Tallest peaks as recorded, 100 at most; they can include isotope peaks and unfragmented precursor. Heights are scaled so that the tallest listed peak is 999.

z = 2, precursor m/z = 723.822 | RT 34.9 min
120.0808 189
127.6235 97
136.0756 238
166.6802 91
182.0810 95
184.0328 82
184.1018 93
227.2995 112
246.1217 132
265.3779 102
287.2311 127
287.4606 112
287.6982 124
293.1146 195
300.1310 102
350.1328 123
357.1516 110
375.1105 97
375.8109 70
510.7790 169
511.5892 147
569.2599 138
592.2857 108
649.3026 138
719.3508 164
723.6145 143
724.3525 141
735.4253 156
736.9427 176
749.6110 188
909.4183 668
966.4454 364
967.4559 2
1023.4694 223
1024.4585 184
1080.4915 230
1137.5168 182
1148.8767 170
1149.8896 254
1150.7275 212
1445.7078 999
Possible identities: {"FGGRSSGPYGGGGQY": 0.99}
Modified residues: none
Calculated mass: 1445.6324 Da
Precursor neutral mass: 1445.629 Da
Order not shown by the fragments: F1-S6, P8-Y9
Peak labels:
120.0808 → Imm-F
136.0756 → Imm-Y
182.0810 → y1
293.1146 → y2-NH3
300.1310 → int. GGGQ
350.1328 → y3-NH3
569.2599 → b13²⁺
592.2857 → b6
649.3026 → b7
909.4183 → b9
966.4454 → b10
967.4559 → b10 M+1
1023.4694 → b11
1080.4915 → b12
1137.5168 → b13

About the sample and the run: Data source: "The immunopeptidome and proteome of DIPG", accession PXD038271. This one is from Homo sapiens. Enzyme field: none; sample not digested.